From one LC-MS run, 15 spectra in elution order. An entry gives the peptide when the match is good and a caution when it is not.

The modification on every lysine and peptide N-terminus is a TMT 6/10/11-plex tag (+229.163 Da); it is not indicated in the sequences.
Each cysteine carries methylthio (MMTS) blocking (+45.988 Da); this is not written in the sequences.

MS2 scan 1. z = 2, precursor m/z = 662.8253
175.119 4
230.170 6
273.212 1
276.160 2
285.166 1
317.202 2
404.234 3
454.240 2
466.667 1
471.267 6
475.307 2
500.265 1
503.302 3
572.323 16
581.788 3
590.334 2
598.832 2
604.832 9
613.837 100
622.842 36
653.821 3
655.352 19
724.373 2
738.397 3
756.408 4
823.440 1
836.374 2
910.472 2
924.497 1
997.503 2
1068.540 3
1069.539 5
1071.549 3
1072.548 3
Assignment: SSVS(ph)PSPAAGR
Confidence in the match: probable, 95%
Modifications: phosphorylation on S4
Assigned peaks:
175.119 4 y1
230.170 6 intact tag
273.212 1 ?
276.160 2 ?
285.166 1 y3-H2O
317.202 2 b1
404.234 3 b2
454.240 2 y5-NH3
466.667 1 ?
471.267 6 y5
475.307 2 a3
500.265 1 ?
503.302 3 b3
572.323 16 b4-H3PO4
581.788 3 ?
590.334 2 ?
598.832 2 ?
604.832 9 ?
613.837 100 precursor-H3PO4++
622.842 36 ?
653.821 3 precursor-H2O++
655.352 19 y7
724.373 2 y8-H3PO4
738.397 3 ?
756.408 4 b6-H3PO4
823.440 1 y9-H3PO4
836.374 2 b6-H2O
910.472 2 y10-H3PO4
924.497 1 b8-H3PO4
997.503 2 ?
1068.540 3 ?
1069.539 5 ?
1071.549 3 ?
1072.548 3 ?

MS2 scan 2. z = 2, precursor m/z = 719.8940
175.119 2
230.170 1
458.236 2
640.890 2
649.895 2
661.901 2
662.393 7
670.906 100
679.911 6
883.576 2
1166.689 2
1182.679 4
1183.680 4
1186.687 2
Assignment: KQVS(ph)GPER
Confidence in the match: probable, 90%
Modifications: phosphorylation on S4
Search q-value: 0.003
Assigned peaks:
175.119 2 y1
230.170 1 intact tag
458.236 2 y4
640.890 2 ?
649.895 2 ?
661.901 2 ?
662.393 7 ?
670.906 100 precursor-H3PO4++
679.911 6 ?
883.576 2 b4-H3PO4
1166.689 2 b7-H3PO4
1182.679 4 ?
1183.680 4 ?
1186.687 2 ?

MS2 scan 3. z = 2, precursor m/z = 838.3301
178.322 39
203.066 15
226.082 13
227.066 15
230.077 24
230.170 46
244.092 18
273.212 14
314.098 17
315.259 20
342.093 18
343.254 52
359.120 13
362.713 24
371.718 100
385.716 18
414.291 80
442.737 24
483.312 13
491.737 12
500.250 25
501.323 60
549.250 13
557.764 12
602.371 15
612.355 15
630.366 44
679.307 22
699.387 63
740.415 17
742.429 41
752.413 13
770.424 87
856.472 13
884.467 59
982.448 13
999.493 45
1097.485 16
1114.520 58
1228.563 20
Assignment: LASES(ph)ANDDNEDS
Confidence in the match: secure, 99%
Modifications: phosphorylation on S5
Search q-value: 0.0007
Assigned peaks:
178.322 39 ?
203.066 15 y2-H2O
226.082 13 int(NE-H2O)
227.066 15 ?
230.077 24 int(ND)
230.170 46 intact tag
244.092 18 int(NE)
273.212 14 ?
314.098 17 ?
315.259 20 a1
342.093 18 ?
343.254 52 b1
359.120 13 int(DNE)
362.713 24 ?
371.718 100 ?
385.716 18 ?
414.291 80 b2
442.737 24 ?
483.312 13 b3-H2O
491.737 12 ?
500.250 25 ?
501.323 60 b3
549.250 13 ?
557.764 12 ?
602.371 15 a4
612.355 15 b4-H2O
630.366 44 b4
679.307 22 ?
699.387 63 b5-H3PO4
740.415 17 ?
742.429 41 ?
752.413 13 ?
770.424 87 b6-H3PO4
856.472 13 ?
884.467 59 b7-H3PO4
982.448 13 b7
999.493 45 b8-H3PO4
1097.485 16 ?
1114.520 58 b9-H3PO4
1228.563 20 b10-H3PO4

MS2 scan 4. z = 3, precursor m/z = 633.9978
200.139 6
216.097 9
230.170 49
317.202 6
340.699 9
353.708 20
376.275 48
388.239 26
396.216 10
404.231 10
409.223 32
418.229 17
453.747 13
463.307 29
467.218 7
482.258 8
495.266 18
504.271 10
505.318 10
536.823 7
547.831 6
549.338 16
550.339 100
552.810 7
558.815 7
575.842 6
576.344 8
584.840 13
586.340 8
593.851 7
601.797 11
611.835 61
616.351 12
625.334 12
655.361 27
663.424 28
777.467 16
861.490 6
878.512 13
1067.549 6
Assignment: SAPTS(ph)PTATNISSK
Confidence in the match: probable, 95%
Modifications: phosphorylation on S5
Assigned peaks:
200.139 6 ?
216.097 9 int(TN)
230.170 49 intact tag
317.202 6 b1
340.699 9 ?
353.708 20 ?
376.275 48 y1
388.239 26 b2
396.216 10 ?
404.231 10 ?
409.223 32 ?
418.229 17 ?
453.747 13 ?
463.307 29 y2
467.218 7 ?
482.258 8 ?
495.266 18 ?
504.271 10 ?
505.318 10 ?
536.823 7 ?
547.831 6 ?
549.338 16 ?
550.339 100 y3
552.810 7 ?
558.815 7 ?
575.842 6 ?
576.344 8 ?
584.840 13 ?
586.340 8 b4
593.851 7 ?
601.797 11 ?
611.835 61 ?
616.351 12 ?
625.334 12 ?
655.361 27 b5-H3PO4
663.424 28 y4
777.467 16 y5
861.490 6 y6-NH3
878.512 13 y6
1067.549 6 ?

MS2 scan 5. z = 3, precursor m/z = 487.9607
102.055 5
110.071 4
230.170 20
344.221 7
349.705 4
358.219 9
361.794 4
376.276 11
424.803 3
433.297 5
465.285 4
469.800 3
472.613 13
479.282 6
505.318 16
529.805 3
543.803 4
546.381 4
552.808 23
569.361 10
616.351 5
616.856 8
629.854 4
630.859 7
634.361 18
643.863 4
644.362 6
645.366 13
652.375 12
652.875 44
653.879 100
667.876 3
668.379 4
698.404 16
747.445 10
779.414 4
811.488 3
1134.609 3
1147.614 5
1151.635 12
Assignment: LRSELEEK
Confidence in the match: secure, 98%
Modifications: only the fixed ones
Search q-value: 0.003
Assigned peaks:
102.055 5 immonium E
110.071 4 ?
230.170 20 intact tag
344.221 7 ?
349.705 4 b4-NH3++
358.219 9 b4++
361.794 4 ?
376.276 11 y1
424.803 3 ?
433.297 5 ?
465.285 4 ?
469.800 3 ?
472.613 13 ?
479.282 6 b6++
505.318 16 y2
529.805 3 ?
543.803 4 b7++
546.381 4 ?
552.808 23 ?
569.361 10 b3-NH3
616.351 5 y3-H2O
616.856 8 ?
629.854 4 ?
630.859 7 ?
634.361 18 y3
643.863 4 ?
644.362 6 ?
645.366 13 ?
652.375 12 ?
652.875 44 ?
653.879 100 ?
667.876 3 ?
668.379 4 ?
698.404 16 b4-NH3
747.445 10 y4
779.414 4 ?
811.488 3 b5-NH3
1134.609 3 ?
1147.614 5 ?
1151.635 12 ?

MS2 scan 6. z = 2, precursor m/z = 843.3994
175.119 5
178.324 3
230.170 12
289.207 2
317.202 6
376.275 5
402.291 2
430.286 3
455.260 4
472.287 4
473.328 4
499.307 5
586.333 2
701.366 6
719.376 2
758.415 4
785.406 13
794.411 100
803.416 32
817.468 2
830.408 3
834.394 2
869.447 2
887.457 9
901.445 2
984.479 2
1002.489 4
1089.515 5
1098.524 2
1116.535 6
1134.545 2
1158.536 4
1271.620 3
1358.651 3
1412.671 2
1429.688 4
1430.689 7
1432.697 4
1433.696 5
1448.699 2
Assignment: SLS(ph)SDEATNPISR
Confidence in the match: secure, 98%
Modifications: phosphorylation on S3
Assigned peaks:
175.119 5 y1
178.324 3 ?
230.170 12 intact tag
289.207 2 a1
317.202 6 b1
376.275 5 ?
402.291 2 a2
430.286 3 b2
455.260 4 y4-NH3
472.287 4 y4
473.328 4 ?
499.307 5 b3-H3PO4
586.333 2 y5
701.366 6 b5-H3PO4
719.376 2 ?
758.415 4 y7
785.406 13 ?
794.411 100 precursor-H3PO4++
803.416 32 ?
817.468 2 ?
830.408 3 b6-H3PO4
834.394 2 precursor-H2O++
869.447 2 y8-H2O
887.457 9 y8
901.445 2 b7-H3PO4
984.479 2 y9-H2O
1002.489 4 y9
1089.515 5 y10
1098.524 2 ?
1116.535 6 b9-H3PO4
1134.545 2 ?
1158.536 4 y11-H3PO4
1271.620 3 y12-H3PO4
1358.651 3 ?
1412.671 2 ?
1429.688 4 ?
1430.689 7 ?
1432.697 4 ?
1433.696 5 ?
1448.699 2 ?

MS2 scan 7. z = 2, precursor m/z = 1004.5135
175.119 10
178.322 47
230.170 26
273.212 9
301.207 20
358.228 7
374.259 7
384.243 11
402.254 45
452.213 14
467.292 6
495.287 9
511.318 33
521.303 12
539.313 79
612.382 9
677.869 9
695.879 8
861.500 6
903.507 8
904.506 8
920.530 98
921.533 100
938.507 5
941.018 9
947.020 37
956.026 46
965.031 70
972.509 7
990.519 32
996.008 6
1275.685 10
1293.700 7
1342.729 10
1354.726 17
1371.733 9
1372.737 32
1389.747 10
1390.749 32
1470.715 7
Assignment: ATHPPSST(ph)PPNPLLNR
Confidence in the match: uncertain, 60%
Close rivals: ATHPPS(ph)STPPNPLLNR (outside chance, 15%); ATHPPSS(ph)TPPNPLLNR (outside chance, 10%)
The site of the modification is ambiguous.
Assigned peaks under the best match:
175.119 10 y1
178.322 47 ?
230.170 26 intact tag
273.212 9 a1
301.207 20 b1
358.228 7 ?
374.259 7 a2
384.243 11 b2-H2O
402.254 45 b2
452.213 14 ?
467.292 6 ?
495.287 9 ?
511.318 33 a3
521.303 12 b3-H2O
539.313 79 b3
612.382 9 y5
677.869 9 ?
695.879 8 ?
861.500 6 ?
903.507 8 y8-NH3
904.506 8 y8-NH3 isotope
920.530 98 y8
921.533 100 y8 isotope
938.507 5 ?
941.018 9 ?
947.020 37 ?
956.026 46 ?
965.031 70 ?
972.509 7 ?
990.519 32 b8-H3PO4
996.008 6 precursor-NH3++
1275.685 10 ?
1293.700 7 ?
1342.729 10 ?
1354.726 17 ?
1371.733 9 y13-H3PO4
1372.737 32 ?
1389.747 10 ?
1390.749 32 ?
1470.715 7 ?

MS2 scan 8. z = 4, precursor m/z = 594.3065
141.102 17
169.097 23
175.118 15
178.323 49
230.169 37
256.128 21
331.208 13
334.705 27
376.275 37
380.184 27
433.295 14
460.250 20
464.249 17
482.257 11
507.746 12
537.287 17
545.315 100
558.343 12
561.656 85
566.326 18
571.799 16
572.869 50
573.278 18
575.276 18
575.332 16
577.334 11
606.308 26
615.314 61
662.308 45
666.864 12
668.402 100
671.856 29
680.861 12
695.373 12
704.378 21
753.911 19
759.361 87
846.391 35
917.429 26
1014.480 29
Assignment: RAQT(ph)PPISSLPASPSDEVGR
Confidence in the match: secure, 99%
Modifications: phosphorylation on T4
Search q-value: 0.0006
Assigned peaks:
141.102 17 int(PA-CO)
169.097 23 int(PA)
175.118 15 y1
178.323 49 ?
230.169 37 intact tag
256.128 21 int(PAS)
331.208 13 y3
334.705 27 b4-H3PO4++
376.275 37 ?
380.184 27 y7++
433.295 14 ?
460.250 20 y4
464.249 17 ?
482.257 11 int(PPISS)
507.746 12 y10++
537.287 17 b7++
545.315 100 ?
558.343 12 ?
561.656 85 ?
566.326 18 ?
571.799 16 b8-H2O++
572.869 50 ?
573.278 18 ?
575.276 18 y5
575.332 16 b9-H3PO4++
577.334 11 ?
606.308 26 ?
615.314 61 b9-H2O++
662.308 45 y6
666.864 12 ?
668.402 100 b4-H3PO4
671.856 29 b10-H2O++
680.861 12 b10++
695.373 12 ?
704.378 21 ?
753.911 19 ?
759.361 87 y7
846.391 35 y8
917.429 26 y9
1014.480 29 y10

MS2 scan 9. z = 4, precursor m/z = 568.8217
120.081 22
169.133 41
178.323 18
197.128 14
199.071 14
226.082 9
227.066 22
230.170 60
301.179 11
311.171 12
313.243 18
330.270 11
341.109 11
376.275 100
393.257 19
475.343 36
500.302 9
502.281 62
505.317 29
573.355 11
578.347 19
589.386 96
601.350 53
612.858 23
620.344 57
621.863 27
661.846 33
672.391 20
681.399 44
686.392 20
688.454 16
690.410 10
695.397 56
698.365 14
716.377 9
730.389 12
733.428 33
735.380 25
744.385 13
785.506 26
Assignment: ASNVAGS(ph)KSFPVNVK
Confidence in the match: probable, 85%
Close rivals: ASNVAGSKS(ph)FPVNVK (outside chance, 15%)
The site of the modification is ambiguous.
Modifications: phosphorylation on S7
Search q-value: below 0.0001
Assigned peaks under the best match:
120.081 22 immonium F
169.133 41 int(PV-CO)
178.323 18 ?
197.128 14 int(PV)
199.071 14 ?
226.082 9 ?
227.066 22 ?
230.170 60 intact tag
301.179 11 ?
311.171 12 int(PVN)
313.243 18 ?
330.270 11 ?
341.109 11 ?
376.275 100 y1
393.257 19 y5++
475.343 36 y2
500.302 9 ?
502.281 62 b3
505.317 29 ?
573.355 11 a4
578.347 19 b8-H3PO4++
589.386 96 y3
601.350 53 b4
612.858 23 ?
620.344 57 ?
621.863 27 b9-H3PO4++
661.846 33 b9-H2O++
672.391 20 b5
681.399 44 ?
686.392 20 ?
688.454 16 y4
690.410 10 ?
695.397 56 b10-H3PO4++
698.365 14 ?
716.377 9 ?
730.389 12 ?
733.428 33 ?
735.380 25 b10-H2O++
744.385 13 b10++
785.506 26 y5

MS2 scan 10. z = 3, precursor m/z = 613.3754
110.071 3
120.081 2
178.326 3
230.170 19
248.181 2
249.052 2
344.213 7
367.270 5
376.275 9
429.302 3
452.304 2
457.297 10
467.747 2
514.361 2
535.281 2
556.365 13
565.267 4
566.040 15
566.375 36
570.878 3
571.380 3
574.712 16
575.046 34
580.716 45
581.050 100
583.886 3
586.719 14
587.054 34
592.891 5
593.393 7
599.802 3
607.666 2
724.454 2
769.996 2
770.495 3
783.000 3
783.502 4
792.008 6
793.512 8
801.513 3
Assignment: NIVPALTS(ph)KK
Confidence in the match: uncertain, 55%
Close rivals: NIVPALT(ph)SKK (uncertain, 45%)
The site of the modification is ambiguous.
Assigned peaks under the best match:
110.071 3 ?
120.081 2 ?
178.326 3 ?
230.170 19 intact tag
248.181 2 ?
249.052 2 ?
344.213 7 b1
367.270 5 y2++
376.275 9 y1
429.302 3 a2
452.304 2 y4-H3PO4++
457.297 10 b2
467.747 2 ?
514.361 2 ?
535.281 2 ?
556.365 13 b3
565.267 4 ?
566.040 15 ?
566.375 36 ?
570.878 3 ?
571.380 3 ?
574.712 16 ?
575.046 34 ?
580.716 45 precursor-H3PO4+++
581.050 100 ?
583.886 3 ?
586.719 14 ?
587.054 34 ?
592.891 5 y7-H3PO4++
593.393 7 y7-H3PO4++ isotope
599.802 3 ?
607.666 2 ?
724.454 2 b5
769.996 2 ?
770.495 3 ?
783.000 3 ?
783.502 4 ?
792.008 6 ?
793.512 8 ?
801.513 3 ?

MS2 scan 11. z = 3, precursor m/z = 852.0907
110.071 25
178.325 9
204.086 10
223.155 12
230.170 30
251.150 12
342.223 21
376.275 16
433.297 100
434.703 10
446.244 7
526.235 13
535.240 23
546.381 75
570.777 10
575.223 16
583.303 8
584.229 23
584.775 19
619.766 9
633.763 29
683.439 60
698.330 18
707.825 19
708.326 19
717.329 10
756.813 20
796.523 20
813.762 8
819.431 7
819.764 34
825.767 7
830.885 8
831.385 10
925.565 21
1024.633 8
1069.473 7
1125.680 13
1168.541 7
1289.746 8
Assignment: ESHDS(ph)TSNVYTVELHIGK
Confidence in the match: favoured, 65%
Close rivals: ESHDST(ph)SNVYTVELHIGK (outside chance, 30%); ESHDSTS(ph)NVYTVELHIGK (outside chance, 5%)
The site of the modification is ambiguous.
Assigned peaks under the best match:
110.071 25 immonium H
178.325 9 ?
204.086 10 ?
223.155 12 int(LH-CO)
230.170 30 intact tag
251.150 12 int(LH)
342.223 21 y4++
376.275 16 y1
433.297 100 y2
434.703 10 b6-H3PO4++
446.244 7 b2
526.235 13 ?
535.240 23 b8-H3PO4++
546.381 75 y3
570.777 10 ?
575.223 16 b8-H2O++
583.303 8 b3
584.229 23 b8++
584.775 19 b9-H3PO4++
619.766 9 ?
633.763 29 b9++
683.439 60 y4
698.330 18 b4
707.825 19 ?
708.326 19 ?
717.329 10 ?
756.813 20 b11-H2O++
796.523 20 y5
813.762 8 ?
819.431 7 precursor-H3PO4+++
819.764 34 ?
825.767 7 ?
830.885 8 b13-H3PO4++
831.385 10 b13-H3PO4++ isotope
925.565 21 y6
1024.633 8 y7
1069.473 7 b8-H3PO4
1125.680 13 y8
1168.541 7 b9-H3PO4
1289.746 8 ?

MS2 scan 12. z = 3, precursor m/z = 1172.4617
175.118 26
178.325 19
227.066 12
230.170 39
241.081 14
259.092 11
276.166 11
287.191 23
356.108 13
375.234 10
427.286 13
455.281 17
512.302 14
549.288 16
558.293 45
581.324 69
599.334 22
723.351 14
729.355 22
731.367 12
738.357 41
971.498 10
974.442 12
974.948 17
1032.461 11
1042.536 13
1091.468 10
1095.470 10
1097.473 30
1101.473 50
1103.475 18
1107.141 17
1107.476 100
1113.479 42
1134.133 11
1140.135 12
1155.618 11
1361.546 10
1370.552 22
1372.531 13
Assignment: GPAGS(ph)PCEEGDDVEEDGTSDLRDEASS(ph)VTR
Confidence in the match: uncertain, 50%
Close rivals: GPAGS(ph)PCEEGDDVEEDGTSDLRDEAS(ph)SVTR (outside chance, 35%)
The site of the modification is ambiguous.
Assigned peaks under the best match:
175.118 26 y1
178.325 19 ?
227.066 12 ?
230.170 39 intact tag
241.081 14 ?
259.092 11 ?
276.166 11 y2
287.191 23 b1
356.108 13 ?
375.234 10 y3
427.286 13 a3
455.281 17 b3
512.302 14 b4
549.288 16 ?
558.293 45 y10-H3PO4++
581.324 69 b5-H3PO4
599.334 22 ?
723.351 14 ?
729.355 22 ?
731.367 12 y7-H3PO4
738.357 41 y14-H3PO4++
971.498 10 ?
974.442 12 y18-H3PO4++
974.948 17 y18-H3PO4++ isotope
1032.461 11 ?
1042.536 13 ?
1091.468 10 ?
1095.470 10 ?
1097.473 30 ?
1101.473 50 ?
1103.475 18 ?
1107.141 17 ?
1107.476 100 ?
1113.479 42 ?
1134.133 11 ?
1140.135 12 ?
1155.618 11 ?
1361.546 10 ?
1370.552 22 ?
1372.531 13 b12-H3PO4

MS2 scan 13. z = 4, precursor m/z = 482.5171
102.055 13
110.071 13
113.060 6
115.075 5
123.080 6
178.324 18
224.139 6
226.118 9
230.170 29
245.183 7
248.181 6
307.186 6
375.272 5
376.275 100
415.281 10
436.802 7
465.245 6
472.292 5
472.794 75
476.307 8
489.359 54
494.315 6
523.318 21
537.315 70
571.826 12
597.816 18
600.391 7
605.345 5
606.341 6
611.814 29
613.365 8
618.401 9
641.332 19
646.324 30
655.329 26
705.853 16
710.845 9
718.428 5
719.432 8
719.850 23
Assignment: KLEDECSELK
Confidence in the match: secure, 99%
Modifications: only the fixed ones
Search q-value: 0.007
Assigned peaks:
102.055 13 immonium E
110.071 13 ?
113.060 6 ?
115.075 5 ?
123.080 6 ?
178.324 18 ?
224.139 6 ?
226.118 9 ?
230.170 29 intact tag
245.183 7 y2++
248.181 6 ?
307.186 6 ?
375.272 5 ?
376.275 100 y1
415.281 10 b3++
436.802 7 ?
465.245 6 ?
472.292 5 ?
472.794 75 b4++
476.307 8 ?
489.359 54 y2
494.315 6 ?
523.318 21 ?
537.315 70 b5++
571.826 12 ?
597.816 18 ?
600.391 7 y3-H2O
605.345 5 ?
606.341 6 ?
611.814 29 b6++
613.365 8 ?
618.401 9 y3
641.332 19 ?
646.324 30 b7-H2O++
655.329 26 b7++
705.853 16 ?
710.845 9 b8-H2O++
718.428 5 ?
719.432 8 ?
719.850 23 b8++

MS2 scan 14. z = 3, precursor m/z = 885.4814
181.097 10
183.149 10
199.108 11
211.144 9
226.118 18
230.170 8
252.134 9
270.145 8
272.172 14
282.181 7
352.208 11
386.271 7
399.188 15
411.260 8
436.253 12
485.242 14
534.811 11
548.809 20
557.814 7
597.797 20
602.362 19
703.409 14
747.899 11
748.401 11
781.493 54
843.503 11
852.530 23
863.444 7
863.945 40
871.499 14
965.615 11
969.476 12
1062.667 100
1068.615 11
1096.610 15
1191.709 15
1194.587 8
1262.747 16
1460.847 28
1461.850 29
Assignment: RFST(ph)PAPQPTAEPLAPTVLVPR
Confidence in the match: uncertain, 55%
Close rivals: RFS(ph)TPAPQPTAEPLAPTVLVPR (uncertain, 45%)
The site of the modification is ambiguous.
Assigned peaks under the best match:
181.097 10 int(PT-H2O)
183.149 10 int(PL-CO)
199.108 11 int(PT)
211.144 9 int(PL)
226.118 18 int(PQ)
230.170 8 intact tag
252.134 9 int(PTA-H2O)
270.145 8 int(PTA)
272.172 14 y2
282.181 7 int(PLA)
352.208 11 b4-H3PO4++
386.271 7 b1
399.188 15 int(PTAE)
411.260 8 int(PTVL)
436.253 12 b6-H3PO4++
485.242 14 b6++
534.811 11 ?
548.809 20 b8-H3PO4++
557.814 7 ?
597.797 20 b8++
602.362 19 b3-H2O
703.409 14 b4-H3PO4
747.899 11 b12-H3PO4++
748.401 11 b12-H3PO4++ isotope
781.493 54 y7
843.503 11 ?
852.530 23 y8
863.444 7 ?
863.945 40 ?
871.499 14 b6-H3PO4
965.615 11 y9
969.476 12 b6
1062.667 100 y10
1068.615 11 ?
1096.610 15 b8-H3PO4
1191.709 15 y11
1194.587 8 b8
1262.747 16 y12
1460.847 28 y14
1461.850 29 y14 isotope

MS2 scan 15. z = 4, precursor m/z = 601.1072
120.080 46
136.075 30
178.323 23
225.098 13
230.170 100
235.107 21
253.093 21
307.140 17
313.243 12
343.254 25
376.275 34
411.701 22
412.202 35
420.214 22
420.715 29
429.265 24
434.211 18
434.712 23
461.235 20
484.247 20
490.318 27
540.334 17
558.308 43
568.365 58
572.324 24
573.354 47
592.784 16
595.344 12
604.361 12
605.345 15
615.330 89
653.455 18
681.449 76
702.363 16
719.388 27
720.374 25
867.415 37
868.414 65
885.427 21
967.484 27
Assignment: LPAGLPTSLLTLYLDNNK
Confidence in the match: probable, 90%
Modifications: only the fixed ones
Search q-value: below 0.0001
Assigned peaks:
120.080 46 ?
136.075 30 immonium Y
178.323 23 ?
225.098 13 ?
230.170 100 intact tag
235.107 21 ?
253.093 21 ?
307.140 17 ?
313.243 12 ?
343.254 25 b1
376.275 34 y1
411.701 22 ?
412.202 35 ?
420.214 22 ?
420.715 29 ?
429.265 24 ?
434.211 18 ?
434.712 23 ?
461.235 20 ?
484.247 20 ?
490.318 27 y2
540.334 17 ?
558.308 43 ?
568.365 58 b4
572.324 24 ?
573.354 47 ?
592.784 16 ?
595.344 12 ?
604.361 12 y3
605.345 15 ?
615.330 89 ?
653.455 18 a5
681.449 76 b5
702.363 16 y4-NH3
719.388 27 y4
720.374 25 ?
867.415 37 ?
868.414 65 ?
885.427 21 ?
967.484 27 ?

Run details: The biological material was derived from Mus musculus. The study asks how the natural compound Corylin delays aging in mice, using proteome, phosphoproteome and lysine acetylome profiling of quadriceps, kidney and liver from male and female mice. Young, aged, and aged Corylin-treated mice are compared, with samples multiplexed by TMT 10-plex labeling alongside a pooled reference channel. These runs are the phosphoproteome part. Sample details: strain: C57BL/6J; material: quadriceps muscle; extract: TiO2 phosphopeptide enrichment (acetyl-lysine flow-through); sex: female; mixed groups: young, aged, aged + Corylin, pooled reference. The sample was digested using trypsin. Instrument used: Orbitrap Fusion Lumos.